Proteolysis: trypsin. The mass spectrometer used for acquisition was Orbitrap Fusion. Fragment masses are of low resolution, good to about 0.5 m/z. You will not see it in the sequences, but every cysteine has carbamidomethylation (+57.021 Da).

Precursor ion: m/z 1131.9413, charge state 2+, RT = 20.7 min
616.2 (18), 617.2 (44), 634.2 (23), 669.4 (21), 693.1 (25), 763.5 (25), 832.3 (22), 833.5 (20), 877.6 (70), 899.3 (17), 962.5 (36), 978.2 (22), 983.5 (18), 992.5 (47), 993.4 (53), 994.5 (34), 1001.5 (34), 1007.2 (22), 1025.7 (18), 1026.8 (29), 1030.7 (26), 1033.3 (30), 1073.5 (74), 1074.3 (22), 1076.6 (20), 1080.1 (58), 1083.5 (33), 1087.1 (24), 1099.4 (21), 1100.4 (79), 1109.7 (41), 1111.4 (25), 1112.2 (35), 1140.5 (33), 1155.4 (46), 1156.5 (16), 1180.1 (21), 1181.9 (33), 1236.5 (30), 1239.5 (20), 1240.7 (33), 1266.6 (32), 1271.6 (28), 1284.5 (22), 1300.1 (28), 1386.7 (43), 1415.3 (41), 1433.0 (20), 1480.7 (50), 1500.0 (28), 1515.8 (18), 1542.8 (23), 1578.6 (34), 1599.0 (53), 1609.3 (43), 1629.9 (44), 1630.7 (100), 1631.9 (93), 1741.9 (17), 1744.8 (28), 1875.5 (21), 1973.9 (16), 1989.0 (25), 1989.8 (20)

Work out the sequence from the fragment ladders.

The neutral mass calculated from the precursor m/z 1131.9413 and charge 2+ is 2261.868 Da.

Series: y; read from: C-terminus; start: water plus a proton (19.018):
y? 877.6: +858.6 = residues left unassigned
y? 992.5: +114.9 = D
y? 1155.4: +162.9 = Y
y? 1284.5: +129.1 = E
y? 1542.8: +258.3 = a gap consistent with E + E
y? 1629.9: +87.1 = S
Whole peptide (MH+) minus the last y ion: 633.0 = residues left unassigned

b ions: N-terminus first, starting mass one proton (1.007):
b? 1271.6: +1270.6 = residues left unassigned
b? 1386.7: +115.1 = D
b? 1515.8: +129.1 = E
b? 1630.7: +114.9 = D
b? 1744.8: +114.1 = N
b? 1989.0: +244.2 = possibly D + E, or F + P, or L/I + M, or M(+15.99) + P (order not shown)
Remainder from the last b ion to MH+ minus water: 255.9 = a gap consistent with K/Q + K/Q

Result: [gap 633.0]S[gap 258.3]EYDEDN[gap 244.2][gap 255.9], incomplete where a mass is shown.

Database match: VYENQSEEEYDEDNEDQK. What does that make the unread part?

633.0 = VYENQ (calculated 633.276)
258.3 = EE (calculated 258.085)
244.2 = ED (calculated 244.070)
255.9 = QK (calculated 256.154)
Total: 2261.872 Da calculated, 2261.868 Da from the precursor.

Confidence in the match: 99%
Peak assignments:
- y7, 877.6
- y8 +D, 992.5
- y9 +Y, 1155.4
- y10 +E, 1284.5
- y12 +EE, 1542.8
- y13 +S, 1629.9
- b10, 1271.6
- b11 +D, 1386.7
- b12 +E, 1515.8
- b13 +D, 1630.7
- b14 +N, 1744.8
- b16 +ED, 1989.0
- b7-H2O, 832.3
- b8-NH3, 962.5
- b5-H2O or y5-NH3, 616.2
- b5 or y10-H2O++, 634.2
- y9 M+1, 1156.5
- b13 M+1, 1631.9